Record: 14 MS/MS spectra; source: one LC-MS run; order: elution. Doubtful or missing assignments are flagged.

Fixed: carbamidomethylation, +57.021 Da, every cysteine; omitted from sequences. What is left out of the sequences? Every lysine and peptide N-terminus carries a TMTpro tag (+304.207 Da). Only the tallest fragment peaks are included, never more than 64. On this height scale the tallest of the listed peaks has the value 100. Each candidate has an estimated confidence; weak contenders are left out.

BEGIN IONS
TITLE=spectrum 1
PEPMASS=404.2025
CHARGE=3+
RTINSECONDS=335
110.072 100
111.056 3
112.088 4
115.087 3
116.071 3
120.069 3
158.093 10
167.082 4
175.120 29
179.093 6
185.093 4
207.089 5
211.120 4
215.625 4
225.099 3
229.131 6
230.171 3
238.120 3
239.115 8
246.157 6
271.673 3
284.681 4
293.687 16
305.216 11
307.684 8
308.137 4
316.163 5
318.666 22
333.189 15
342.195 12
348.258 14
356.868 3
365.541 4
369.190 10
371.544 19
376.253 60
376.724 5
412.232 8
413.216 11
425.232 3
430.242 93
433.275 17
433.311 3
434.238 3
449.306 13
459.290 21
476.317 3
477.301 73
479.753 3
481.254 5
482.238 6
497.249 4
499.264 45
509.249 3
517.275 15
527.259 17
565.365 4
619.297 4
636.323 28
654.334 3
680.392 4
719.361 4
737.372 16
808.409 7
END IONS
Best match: ATHS[Phospho]PSAR
P(correct): 99%
Alternatives: -
Calculated mass: 1209.5828 Da
Share of listed intensity explained: 79%
Bond coverage: 7 of 7
Residues the ladder does not order: none
Peak annotations: 175.120 y1, 246.157 y2, 333.189 y3, 430.242 y4, 215.625 y4^2+, 376.253 b1, 477.301 b2, 307.684 b3^2+, 158.093 y1-NH3, 229.131 y2-NH3, 316.163 y3-NH3, 412.232 y4-H2O, 413.216 y4-NH3, 499.264 y5-H3PO4, 636.323 y6-H3PO4, 318.666 y6-H3PO4^2+, 737.372 y7-H3PO4, 369.190 y7-H3PO4^2+, 459.290 b2-H2O, 342.195 b4-H3PO4^2+, 434.238 b6-H3PO4^2+, 348.258 a1, 449.306 a2, 371.544 prec-H3PO4^3+, 167.082 int PS-H2O, 185.093 int PS, 211.120 int TH-CO, 239.115 int TH, 110.072 Imm-H, 112.088 Imm-R-NH3, 305.216 tag ion

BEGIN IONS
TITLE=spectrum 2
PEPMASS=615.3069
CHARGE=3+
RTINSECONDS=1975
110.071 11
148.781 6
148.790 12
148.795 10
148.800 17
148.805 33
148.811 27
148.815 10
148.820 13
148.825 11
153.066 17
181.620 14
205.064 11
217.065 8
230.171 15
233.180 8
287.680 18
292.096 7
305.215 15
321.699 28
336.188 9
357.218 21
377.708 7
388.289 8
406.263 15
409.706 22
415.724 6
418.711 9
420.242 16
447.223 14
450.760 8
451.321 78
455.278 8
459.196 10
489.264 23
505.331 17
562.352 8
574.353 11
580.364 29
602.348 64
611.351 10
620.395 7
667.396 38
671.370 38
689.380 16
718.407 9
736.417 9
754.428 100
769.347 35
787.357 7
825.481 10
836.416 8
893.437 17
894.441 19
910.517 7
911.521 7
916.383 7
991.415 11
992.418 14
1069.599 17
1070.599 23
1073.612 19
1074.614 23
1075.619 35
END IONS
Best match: DS[Phospho]LSM[Oxidation]GVSSEK
P(correct): 99%
Alternatives: -
Calculated mass: 1842.8931 Da
Share of listed intensity explained: 47%
Bond coverage: 8 of 10
Residues the ladder does not order: S2-S4
Peak annotations: 451.321 y1, 580.364 y2, 667.396 y3, 754.428 y4, 910.517 y6, 420.242 b1, 787.357 b4, 991.415 b6, 562.352 y2-H2O, 736.417 y4-H2O, 489.264 b2-H3PO4, 602.348 b3-H3PO4, 689.380 b4-H3PO4, 769.347 b4-H2O, 836.416 b5-H3PO4, 916.383 b5-H2O, 893.437 b6-H3PO4, 205.064 int M[Oxidation]G, 292.096 int SM[Oxidation]G, 305.215 tag ion, 894.441 b6-H3PO4 iso1, 911.521 y6 iso1, 992.418 b6 iso1

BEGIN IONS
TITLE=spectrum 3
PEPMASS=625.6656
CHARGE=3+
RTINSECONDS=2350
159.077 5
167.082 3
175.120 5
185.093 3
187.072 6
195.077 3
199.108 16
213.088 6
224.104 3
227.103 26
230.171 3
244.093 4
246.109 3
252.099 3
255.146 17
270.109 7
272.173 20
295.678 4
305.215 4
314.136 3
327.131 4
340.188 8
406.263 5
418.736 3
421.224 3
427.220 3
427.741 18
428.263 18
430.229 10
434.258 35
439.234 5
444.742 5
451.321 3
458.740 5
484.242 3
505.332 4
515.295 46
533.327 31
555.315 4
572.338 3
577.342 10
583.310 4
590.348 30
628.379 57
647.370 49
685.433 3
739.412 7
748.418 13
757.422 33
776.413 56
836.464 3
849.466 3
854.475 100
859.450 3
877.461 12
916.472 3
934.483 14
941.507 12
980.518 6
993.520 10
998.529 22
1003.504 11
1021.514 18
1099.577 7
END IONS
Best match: EVGGETGSPELSGVPR
P(correct): 99%
Alternatives: -
Calculated mass: 1873.9706 Da
Share of listed intensity explained: 90%
Bond coverage: 14 of 15
Residues the ladder does not order: G13-V14
Peak annotations: 175.120 y1, 272.173 y2, 428.263 y4, 515.295 y5, 628.379 y6, 757.422 y7, 854.475 y8, 427.741 y8^2+, 941.507 y9, 998.529 y10, 1099.577 y11, 434.258 b1, 533.327 b2, 590.348 b3, 647.370 b4, 776.413 b5, 877.461 b6, 934.483 b7, 1021.514 b8, 255.146 y2-NH3, 739.412 y7-H2O, 836.464 y8-H2O, 418.736 y8-H2O^2+, 980.518 y10-H2O, 572.338 b3-H2O, 859.450 b6-H2O, 916.472 b7-H2O, 1003.504 b8-H2O, 406.263 a1, 505.332 a2, 748.418 a5, 849.466 a6, 993.520 a8, 159.077 int TG, 167.082 int SP-H2O, 185.093 int SP, 187.072 int GE, 199.108 int PE-CO, 227.103 int PE, 244.093 int GGE, 246.109 int TGS, 314.136 int SPE, 340.188 int PEL, 427.220 int SPEL, 484.242 int PELSG, 583.310 int PELSGV, 305.215 tag ion

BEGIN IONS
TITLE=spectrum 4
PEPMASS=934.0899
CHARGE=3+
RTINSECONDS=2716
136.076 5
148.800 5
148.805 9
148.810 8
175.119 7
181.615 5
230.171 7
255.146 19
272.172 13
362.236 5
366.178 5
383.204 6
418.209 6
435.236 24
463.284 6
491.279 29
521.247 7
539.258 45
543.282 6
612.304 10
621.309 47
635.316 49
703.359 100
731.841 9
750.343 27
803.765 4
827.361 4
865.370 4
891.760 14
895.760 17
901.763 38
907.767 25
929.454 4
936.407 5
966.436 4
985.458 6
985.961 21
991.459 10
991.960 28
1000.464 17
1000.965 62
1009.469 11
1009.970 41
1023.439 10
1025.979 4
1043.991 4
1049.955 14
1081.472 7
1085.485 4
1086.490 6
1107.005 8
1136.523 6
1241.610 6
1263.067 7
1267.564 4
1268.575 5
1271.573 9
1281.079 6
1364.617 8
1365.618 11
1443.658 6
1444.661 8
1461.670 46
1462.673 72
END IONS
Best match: GEPDPERSS[Phospho]PPMLSADDAEYPR
P(correct): 85%
Alternatives: GEPDPERS[Phospho]SPPMLSADDAEYPR (prob. 10%)
These differ only in where the modification sits.
Calculated mass: 2799.2383 Da
Share of listed intensity explained: 55%
Bond coverage: 17 of 21
Residues the ladder does not order: P3-D4, P5-E6, S8-S9, A18-E19
Peak annotations (best match): 175.119 y1, 272.172 y2, 435.236 y3, 635.316 y5, 750.343 y6, 865.370 y7, 936.407 y8, 1023.439 y9, 1136.523 y10, 1267.564 y11, 1364.617 y12, 1461.670 y13, 362.236 b1, 491.279 b2, 703.359 b4, 929.454 b6, 543.282 b7^2+, 255.146 y2-NH3, 418.209 y3-NH3, 1443.658 y13-H2O, 1000.464 y18-H3PO4^2+, 1241.610 b9-H3PO4, 621.309 b9-H3PO4^2+, 463.284 a2, 383.204 int PER, 136.076 Imm-Y, 1268.575 y11 iso1, 1365.618 y12 iso1, 1444.661 y13-H2O iso1, 1462.673 y13 iso1

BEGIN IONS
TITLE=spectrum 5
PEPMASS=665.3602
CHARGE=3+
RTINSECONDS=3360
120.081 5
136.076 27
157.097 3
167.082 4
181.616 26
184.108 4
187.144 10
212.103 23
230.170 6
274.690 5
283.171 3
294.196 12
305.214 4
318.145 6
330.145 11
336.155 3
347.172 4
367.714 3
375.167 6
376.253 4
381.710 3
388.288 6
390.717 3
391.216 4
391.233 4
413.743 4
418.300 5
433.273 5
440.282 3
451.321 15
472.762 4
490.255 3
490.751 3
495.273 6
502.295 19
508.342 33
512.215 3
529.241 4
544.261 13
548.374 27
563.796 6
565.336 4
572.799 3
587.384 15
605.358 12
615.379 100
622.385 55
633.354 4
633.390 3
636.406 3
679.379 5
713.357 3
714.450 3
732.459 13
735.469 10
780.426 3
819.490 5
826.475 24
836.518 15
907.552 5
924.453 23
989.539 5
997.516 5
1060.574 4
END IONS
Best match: AGS[Phospho]LPNYATINGK
P(correct): 99%
Alternatives: -
Calculated mass: 1993.0531 Da
Share of listed intensity explained: 62%
Bond coverage: 10 of 12
Residues the ladder does not order: S3-L4, P5-N6
Peak annotations: 451.321 y1, 508.342 y2, 622.385 y3, 735.469 y4, 836.518 y5, 907.552 y6, 376.253 b1, 433.273 b2, 713.357 b4, 924.453 b6, 605.358 y3-NH3, 819.490 y5-NH3, 502.295 b3-H3PO4, 615.379 b4-H3PO4, 826.475 b6-H3PO4, 989.539 b7-H3PO4, 1060.574 b8-H3PO4, 184.108 int PN-CO, 212.103 int PN, 318.145 int YAT-H2O, 336.155 int YAT, 375.167 int PNY, 136.076 Imm-Y, 305.214 tag ion

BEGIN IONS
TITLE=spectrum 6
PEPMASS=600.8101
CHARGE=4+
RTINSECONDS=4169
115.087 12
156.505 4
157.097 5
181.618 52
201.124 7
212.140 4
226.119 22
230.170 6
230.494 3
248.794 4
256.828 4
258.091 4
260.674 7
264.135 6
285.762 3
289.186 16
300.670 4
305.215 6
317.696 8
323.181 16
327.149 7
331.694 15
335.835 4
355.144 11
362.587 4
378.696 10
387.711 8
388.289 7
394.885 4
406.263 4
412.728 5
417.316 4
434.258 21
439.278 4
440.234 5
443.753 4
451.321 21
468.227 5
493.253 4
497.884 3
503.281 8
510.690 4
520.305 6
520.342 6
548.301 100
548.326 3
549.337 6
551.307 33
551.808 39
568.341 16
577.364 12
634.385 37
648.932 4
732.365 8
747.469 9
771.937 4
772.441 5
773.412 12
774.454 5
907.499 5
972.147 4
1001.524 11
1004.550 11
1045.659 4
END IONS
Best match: ENPQLDISPPCLGGS[Phospho]K
P(correct): 99%
Alternatives: -
Calculated mass: 2399.2053 Da
Share of listed intensity explained: 61%
Bond coverage: 6 of 15
Residues the ladder does not order: P3-Q4, L5-D6, I7-L12, G13-S15
Peak annotations: 451.321 y1, 732.365 y4, 434.258 b1, 548.301 b2, 773.412 b4, 1001.524 b6, 520.342 y2-H3PO4, 260.674 y2-H3PO4^2+, 577.364 y3-H3PO4, 289.186 y3-H3PO4^2+, 634.385 y4-H3PO4, 317.696 y4-H3PO4^2+, 747.469 y5-H3PO4, 907.499 y6-H3PO4, 1004.550 y7-H3PO4, 551.307 y8-H3PO4^2+, 406.263 a1, 520.305 a2, 201.124 int IS, 226.119 int PQ, 258.091 int PC, 355.144 int PPC, 468.227 int PPCL, 305.215 tag ion, 551.808 y8-H3PO4^2+ iso1

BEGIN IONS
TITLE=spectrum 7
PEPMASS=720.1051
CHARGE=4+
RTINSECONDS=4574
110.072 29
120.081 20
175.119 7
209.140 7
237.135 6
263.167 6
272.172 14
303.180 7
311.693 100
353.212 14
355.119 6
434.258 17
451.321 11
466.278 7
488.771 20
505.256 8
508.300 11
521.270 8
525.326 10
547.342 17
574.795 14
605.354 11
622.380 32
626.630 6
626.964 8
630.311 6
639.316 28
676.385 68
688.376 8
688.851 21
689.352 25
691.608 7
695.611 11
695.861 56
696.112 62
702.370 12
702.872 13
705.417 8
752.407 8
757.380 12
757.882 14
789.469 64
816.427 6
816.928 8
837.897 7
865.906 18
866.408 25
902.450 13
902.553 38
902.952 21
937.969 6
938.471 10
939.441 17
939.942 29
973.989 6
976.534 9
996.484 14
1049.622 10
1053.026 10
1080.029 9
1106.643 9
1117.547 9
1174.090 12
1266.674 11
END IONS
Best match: ELELLFGCHVEGDAAET[Phospho]PPRPR
P(correct): 99%
Alternatives: -
Calculated mass: 2876.3853 Da
Share of listed intensity explained: 77%
Bond coverage: 16 of 21
Residues the ladder does not order: V10-E11, G12-D13, A15-T17, P19-R20
Peak annotations: 175.119 y1, 272.172 y2, 525.326 y4, 263.167 y4^2+, 622.380 y5, 311.693 y5^2+, 434.258 b1, 547.342 b2, 676.385 b3, 789.469 b4, 902.553 b5, 1049.622 b6, 1106.643 b7, 1266.674 b8, 702.370 b9^2+, 816.427 b11^2+, 902.450 b13^2+, 937.969 b14^2+, 508.300 y4-NH3, 605.354 y5-NH3, 303.180 y5-NH3^2+, 705.417 y6-H3PO4, 353.212 y6-H3PO4^2+, 976.534 y9-H3PO4, 488.771 y9-H3PO4^2+, 574.795 y11-H3PO4^2+, 639.316 y12-H3PO4^2+, 688.851 y13-H3PO4^2+, 757.380 y14-H3PO4^2+, 865.906 y16-H3PO4^2+, 939.441 y17-H3PO4^2+, 695.611 prec-H3PO4^4+, 209.140 int HV-CO, 237.135 int HV, 355.119 int GCH, 110.072 Imm-H, 120.081 Imm-F, 689.352 y13-H3PO4^2+ iso1, 702.872 b9^2+ iso1, 757.882 y14-H3PO4^2+ iso1, 816.928 b11^2+ iso1, 866.408 y16-H3PO4^2+ iso1, 902.952 b13^2+ iso1, 938.471 b14^2+ iso1, 939.942 y17-H3PO4^2+ iso1

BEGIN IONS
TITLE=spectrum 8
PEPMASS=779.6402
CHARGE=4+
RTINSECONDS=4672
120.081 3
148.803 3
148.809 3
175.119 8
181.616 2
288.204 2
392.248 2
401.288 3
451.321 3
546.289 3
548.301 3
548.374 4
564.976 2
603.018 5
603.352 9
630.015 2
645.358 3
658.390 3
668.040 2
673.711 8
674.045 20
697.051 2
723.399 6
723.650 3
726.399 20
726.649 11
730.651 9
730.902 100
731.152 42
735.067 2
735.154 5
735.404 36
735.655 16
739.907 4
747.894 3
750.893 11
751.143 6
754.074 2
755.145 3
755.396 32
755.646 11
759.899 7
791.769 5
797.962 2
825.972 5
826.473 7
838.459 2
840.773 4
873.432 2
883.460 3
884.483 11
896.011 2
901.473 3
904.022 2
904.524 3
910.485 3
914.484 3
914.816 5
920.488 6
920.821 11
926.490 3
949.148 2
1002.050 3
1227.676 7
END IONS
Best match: SS[Phospho]SLGNS[Phospho]PDRGPLRPFVPEQELLR
P(correct): 55%
Alternatives: SSS[Phospho]LGNS[Phospho]PDRGPLRPFVPEQELLR (prob. 30%)
These differ only in where the modification sits.
Peak annotations (best match): 175.119 y1, 288.204 y2, 401.288 y3, 658.390 y5, 884.483 y7, 1227.676 y10, 825.972 y14^2+, 904.022 y15^2+, 603.018 y15^3+, 673.711 y17^3+, 392.248 b1, 548.301 b3-H3PO4, 755.145 prec-H3PO4^4+, 120.081 Imm-F, 603.352 y15^3+ iso1, 826.473 y14^2+ iso1, 904.524 y15^2+ iso1

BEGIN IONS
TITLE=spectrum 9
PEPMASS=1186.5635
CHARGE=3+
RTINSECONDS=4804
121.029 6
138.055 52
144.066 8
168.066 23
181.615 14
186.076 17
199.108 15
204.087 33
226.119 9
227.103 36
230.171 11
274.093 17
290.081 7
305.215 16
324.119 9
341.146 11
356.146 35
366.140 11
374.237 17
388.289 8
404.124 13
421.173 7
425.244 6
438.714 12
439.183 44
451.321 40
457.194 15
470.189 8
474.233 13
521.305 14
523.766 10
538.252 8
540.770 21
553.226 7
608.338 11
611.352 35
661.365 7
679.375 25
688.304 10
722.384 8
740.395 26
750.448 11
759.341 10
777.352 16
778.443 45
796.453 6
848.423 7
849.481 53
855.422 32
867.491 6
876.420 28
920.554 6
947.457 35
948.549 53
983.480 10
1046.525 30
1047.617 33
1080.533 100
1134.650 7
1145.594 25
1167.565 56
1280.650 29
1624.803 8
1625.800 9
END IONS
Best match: S[Phospho]FSAVAVVSSCENPEETVLSPQDECK
P(correct): 99%
Alternatives: -
Calculated mass: 3556.6600 Da
Share of listed intensity explained: 72%
Bond coverage: 13 of 25
Residues the ladder does not order: S1-A4, S9-V18
Peak annotations: 451.321 y1, 611.352 y2, 740.395 y3, 855.422 y4, 983.480 y5, 1080.533 y6, 540.770 y6^2+, 1167.565 y7, 1280.650 y8, 777.352 b4, 876.420 b5, 947.457 b6, 1046.525 b7, 1145.594 b8, 722.384 y3-H2O, 521.305 b2-H3PO4, 608.338 b3-H3PO4, 688.304 b3-H2O, 679.375 b4-H3PO4, 759.341 b4-H2O, 778.443 b5-H3PO4, 849.481 b6-H3PO4, 948.549 b7-H3PO4, 1047.617 b8-H3PO4, 1134.650 b9-H3PO4, 1624.803 b13-H3PO4, 848.423 a5, 199.108 int PE-CO, 226.119 int PQ, 227.103 int PE, 290.081 int CE, 341.146 int ENP, 356.146 int PEE, 404.124 int CEN, 457.194 int PEET, 470.189 int ENPE, 305.215 tag ion, 1625.800 b13-H3PO4 iso1

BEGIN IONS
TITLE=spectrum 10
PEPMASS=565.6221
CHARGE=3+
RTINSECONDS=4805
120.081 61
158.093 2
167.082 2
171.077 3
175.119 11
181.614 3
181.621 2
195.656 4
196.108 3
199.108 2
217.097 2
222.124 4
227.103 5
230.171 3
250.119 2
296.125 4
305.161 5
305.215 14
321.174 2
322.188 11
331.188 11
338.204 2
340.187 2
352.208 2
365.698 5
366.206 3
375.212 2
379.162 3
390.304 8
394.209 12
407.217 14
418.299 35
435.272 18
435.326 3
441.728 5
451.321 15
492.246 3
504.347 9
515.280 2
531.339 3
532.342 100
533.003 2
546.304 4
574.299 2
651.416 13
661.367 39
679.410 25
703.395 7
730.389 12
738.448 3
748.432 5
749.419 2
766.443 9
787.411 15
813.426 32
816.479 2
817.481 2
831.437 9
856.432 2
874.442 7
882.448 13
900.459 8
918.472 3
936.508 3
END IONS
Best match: LNFSTS[Phospho]PEIFR
P(correct): 99%
Alternatives: -
Calculated mass: 1693.8401 Da
Share of listed intensity explained: 69%
Bond coverage: 8 of 10
Residues the ladder does not order: T5-S6, P7-E8
Peak annotations: 175.119 y1, 322.188 y2, 435.272 y3, 661.367 y5, 331.188 y5^2+, 418.299 b1, 532.342 b2, 679.410 b3, 766.443 b4, 158.093 y1-NH3, 305.161 y2-NH3, 546.304 y4-H2O, 730.389 y6-H3PO4, 365.698 y6-H3PO4^2+, 831.437 y7-H3PO4, 918.472 y8-H3PO4, 748.432 b4-H2O, 749.419 b4-NH3, 936.508 b6-H3PO4, 390.304 a1, 504.347 a2, 651.416 a3, 738.448 a4, 199.108 int PE-CO, 227.103 int PE, 340.187 int PEI, 120.081 Imm-F, 305.215 tag ion

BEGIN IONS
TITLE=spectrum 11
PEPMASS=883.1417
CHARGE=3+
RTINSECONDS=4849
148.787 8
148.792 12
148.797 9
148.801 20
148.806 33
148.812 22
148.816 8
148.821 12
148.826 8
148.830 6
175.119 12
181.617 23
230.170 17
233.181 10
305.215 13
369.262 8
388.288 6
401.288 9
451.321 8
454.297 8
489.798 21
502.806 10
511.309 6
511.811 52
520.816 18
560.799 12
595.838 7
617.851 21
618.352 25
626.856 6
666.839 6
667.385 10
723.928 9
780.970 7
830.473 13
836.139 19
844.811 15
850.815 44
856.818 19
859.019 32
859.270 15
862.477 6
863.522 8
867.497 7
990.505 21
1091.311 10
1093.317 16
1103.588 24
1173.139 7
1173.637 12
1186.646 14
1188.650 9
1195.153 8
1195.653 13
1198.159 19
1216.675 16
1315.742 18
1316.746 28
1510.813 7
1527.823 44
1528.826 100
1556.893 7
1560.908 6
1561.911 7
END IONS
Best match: KTS[Phospho]DPDVILCNSVELIR
P(correct): 80%
Alternatives: KT[Phospho]SDPDVILCNSVELIR (prob. 20%)
These differ only in where the modification sits.
Peak annotations (best match): 175.119 y1, 401.288 y3, 830.473 y7, 990.505 y8, 1103.588 y9, 1216.675 y10, 1315.742 y11, 1527.823 y13, 369.262 b1^2+, 560.799 b4^2+, 666.839 b6^2+, 454.297 b3-H3PO4^2+, 511.811 b4-H3PO4^2+, 617.851 b6-H3PO4^2+, 667.385 b7-H3PO4^2+, 723.928 b8-H3PO4^2+, 305.215 tag ion, 618.352 b6-H3PO4^2+ iso1, 1316.746 y11 iso1

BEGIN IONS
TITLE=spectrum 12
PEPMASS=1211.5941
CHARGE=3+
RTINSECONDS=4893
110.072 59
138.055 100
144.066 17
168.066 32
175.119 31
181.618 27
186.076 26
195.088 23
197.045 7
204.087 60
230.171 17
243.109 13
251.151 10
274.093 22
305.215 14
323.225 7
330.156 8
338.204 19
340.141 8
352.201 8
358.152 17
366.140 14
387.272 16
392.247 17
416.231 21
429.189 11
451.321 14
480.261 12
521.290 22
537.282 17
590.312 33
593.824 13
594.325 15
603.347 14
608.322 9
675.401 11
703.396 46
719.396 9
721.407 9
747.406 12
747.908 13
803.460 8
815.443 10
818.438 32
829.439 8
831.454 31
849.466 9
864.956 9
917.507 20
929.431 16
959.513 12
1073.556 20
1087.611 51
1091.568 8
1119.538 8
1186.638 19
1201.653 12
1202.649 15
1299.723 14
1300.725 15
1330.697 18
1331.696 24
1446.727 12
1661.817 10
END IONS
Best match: SES[Phospho]LQQNLLHGYAFSQDENGIVSQSEVIR
P(correct): 98%
Alternatives: -
Calculated mass: 3631.7480 Da
Share of listed intensity explained: 53%
Bond coverage: 11 of 28
Residues the ladder does not order: S3-Q5, Q6-D17, G20-I21, S23-Q24, S25-E26, V27-I28
Peak annotations: 175.119 y1, 387.272 y3, 603.347 y5, 818.438 y7, 917.507 y8, 1087.611 y10, 1201.653 y11, 1330.697 y12, 392.247 b1, 521.290 b2, 929.431 b5, 590.312 b3-H3PO4, 703.396 b4-H3PO4, 831.454 b5-H3PO4, 959.513 b6-H3PO4, 1073.556 b7-H3PO4, 1186.638 b8-H3PO4, 1299.723 b9-H3PO4, 747.406 b11-H3PO4^2+, 195.088 int HG, 243.109 int QN, 251.151 int LH, 358.152 int HGY, 429.189 int HGYA, 110.072 Imm-H, 305.215 tag ion, 747.908 b11-H3PO4^2+ iso1, 1202.649 y11 iso1, 1300.725 b9-H3PO4 iso1, 1331.696 y12 iso1

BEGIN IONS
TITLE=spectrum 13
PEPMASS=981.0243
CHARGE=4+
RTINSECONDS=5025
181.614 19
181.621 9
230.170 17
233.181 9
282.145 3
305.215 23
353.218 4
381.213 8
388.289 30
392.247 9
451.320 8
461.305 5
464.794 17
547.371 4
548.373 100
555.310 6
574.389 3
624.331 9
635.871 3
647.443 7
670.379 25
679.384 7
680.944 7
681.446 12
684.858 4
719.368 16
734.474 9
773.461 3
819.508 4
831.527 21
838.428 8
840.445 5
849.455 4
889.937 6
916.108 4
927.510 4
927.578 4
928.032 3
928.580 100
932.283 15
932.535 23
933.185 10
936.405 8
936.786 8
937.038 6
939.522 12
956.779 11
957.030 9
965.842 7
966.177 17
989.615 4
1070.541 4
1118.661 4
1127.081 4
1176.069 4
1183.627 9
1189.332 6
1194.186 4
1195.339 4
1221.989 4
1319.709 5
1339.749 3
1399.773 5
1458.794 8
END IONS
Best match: SYS[Phospho]VDKS[Phospho]PQDEGLCLLKPPSVPK
P(correct): 99%
Alternatives: -
Calculated mass: 3920.0554 Da
Share of listed intensity explained: 50%
Bond coverage: 11 of 22
Residues the ladder does not order: S3-D5, S7-L16
Peak annotations: 451.320 y1, 548.373 y2, 647.443 y3, 734.474 y4, 831.527 y5, 928.580 y6, 464.794 y6^2+, 680.944 y7^2+, 392.247 b1, 555.310 b2, 936.405 b5, 684.858 b6^2+, 624.331 b3-H3PO4, 838.428 b5-H3PO4, 635.871 b6-H3PO4^2+, 719.368 b7-H3PO4^2+, 282.145 int PPS, 381.213 int PPSV, 819.508 int CLLK, 305.215 tag ion

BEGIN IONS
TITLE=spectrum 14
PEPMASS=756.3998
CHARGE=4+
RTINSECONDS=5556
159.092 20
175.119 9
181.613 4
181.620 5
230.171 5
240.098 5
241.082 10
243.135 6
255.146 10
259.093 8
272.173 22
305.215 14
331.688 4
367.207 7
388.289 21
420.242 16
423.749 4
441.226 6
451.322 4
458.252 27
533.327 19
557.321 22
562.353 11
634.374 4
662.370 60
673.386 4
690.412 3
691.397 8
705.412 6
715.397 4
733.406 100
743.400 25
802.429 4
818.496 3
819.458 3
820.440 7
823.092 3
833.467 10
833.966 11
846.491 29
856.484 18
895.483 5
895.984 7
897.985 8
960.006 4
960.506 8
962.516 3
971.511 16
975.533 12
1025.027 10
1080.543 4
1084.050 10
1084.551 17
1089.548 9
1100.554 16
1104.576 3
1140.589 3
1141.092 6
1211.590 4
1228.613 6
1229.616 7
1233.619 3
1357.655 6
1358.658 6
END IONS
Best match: DLEALEEEKEQEDLWVWPR
P(correct): 99%
Alternatives: -
Calculated mass: 3021.5581 Da
Share of listed intensity explained: 88%
Bond coverage: 18 of 18
Residues the ladder does not order: none
Peak annotations: 175.119 y1, 272.173 y2, 458.252 y3, 557.321 y4, 743.400 y5, 856.484 y6, 971.511 y7, 1100.554 y8, 1228.613 y9, 1357.655 y10, 895.483 y11^2+, 960.006 y12^2+, 420.242 b1, 533.327 b2, 662.370 b3, 733.406 b4, 846.491 b5, 975.533 b6, 1104.576 b7, 1233.619 b8, 833.467 b9^2+, 897.985 b10^2+, 1084.050 b13^2+, 1140.589 b14^2+, 255.146 y2-NH3, 441.226 y3-NH3, 1211.590 y9-NH3, 1080.543 y14-NH3^2+, 715.397 b4-H2O, 634.374 a3, 705.412 a4, 818.496 a5, 241.082 int EE-H2O, 243.135 int LE, 259.093 int EE, 562.353 int EK, 673.386 int EEK-H2O, 690.412 int KEQ, 691.397 int EEK, 819.458 int EKEQ, 820.440 int EEEK, 159.092 Imm-W, 305.215 tag ion, 833.966 b9^2+ iso1, 895.984 y11^2+ iso1, 960.506 y12^2+ iso1, 1084.551 b13^2+ iso1, 1141.092 b14^2+ iso1, 1229.616 y9 iso1, 1358.658 y10 iso1

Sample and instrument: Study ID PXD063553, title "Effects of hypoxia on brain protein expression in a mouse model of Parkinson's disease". This one is from Mus musculus. Recorded for this sample: strain: C57BL/6J; material: substantia nigra; extract: phosphopeptide enrichment (Fe-NTA); method: TMTpro multiplex, Orbitrap LC-MS/MS; mixed conditions: alpha-synuclein monomer or preformed fibril injection, normoxia (21% oxygen) or hypoxia (11% oxygen). Peptides were produced with trypsin as the protease. Acquired with HCD fragmentation.